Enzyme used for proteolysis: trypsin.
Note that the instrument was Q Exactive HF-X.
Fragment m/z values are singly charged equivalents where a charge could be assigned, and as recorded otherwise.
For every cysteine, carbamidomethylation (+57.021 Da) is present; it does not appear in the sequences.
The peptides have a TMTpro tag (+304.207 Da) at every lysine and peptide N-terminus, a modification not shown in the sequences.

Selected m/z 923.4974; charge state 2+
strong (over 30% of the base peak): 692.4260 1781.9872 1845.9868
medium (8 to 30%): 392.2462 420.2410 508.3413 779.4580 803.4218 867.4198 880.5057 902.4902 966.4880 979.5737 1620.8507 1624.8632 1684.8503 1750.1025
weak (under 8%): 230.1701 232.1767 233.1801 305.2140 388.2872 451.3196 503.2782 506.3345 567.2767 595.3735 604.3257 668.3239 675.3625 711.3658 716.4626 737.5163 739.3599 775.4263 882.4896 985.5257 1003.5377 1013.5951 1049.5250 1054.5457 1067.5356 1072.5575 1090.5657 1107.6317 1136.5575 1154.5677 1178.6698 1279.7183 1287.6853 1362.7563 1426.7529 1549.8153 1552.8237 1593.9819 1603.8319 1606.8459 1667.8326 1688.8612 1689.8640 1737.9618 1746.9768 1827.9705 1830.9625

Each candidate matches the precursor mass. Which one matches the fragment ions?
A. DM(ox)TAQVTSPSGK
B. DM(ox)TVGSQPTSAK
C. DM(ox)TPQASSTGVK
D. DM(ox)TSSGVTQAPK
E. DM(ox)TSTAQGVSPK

Answer: A, DM(ox)TAQVTSPSGK. Ion matches (b and y): 19 for A, 8 for B, 7 for C, 7 for D and 7 for E.

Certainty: 0.99
Peaks accounted for:
- 305.2140: cleaved tag
- 392.2462: a1
- 420.2410: b1
- 451.3196: y1
- 503.2782: b2-CH4SO
- 508.3413: y2
- 567.2767: b2
- 595.3735: y3
- 604.3257: b3-CH4SO
- 668.3239: b3
- 675.3625: b4-CH4SO
- 692.4260: y4
- 711.3658: a4
- 739.3599: b4
- 779.4580: y5
- 803.4218: b5-CH4SO
- 867.4198: b5
- 880.5057: y6
- 902.4902: b6-CH4SO
- 966.4880: b6
- 979.5737: y7
- 1003.5377: b7-CH4SO
- 1049.5250: b7-H2O
- 1067.5356: b7
- 1090.5657: b8-CH4SO
- 1107.6317: y8
- 1136.5575: b8-H2O
- 1154.5677: b8
- 1178.6698: y9
- 1279.7183: y10
- 1362.7563: y11-CH4SO
- 1426.7529: y11
- 1845.9868: p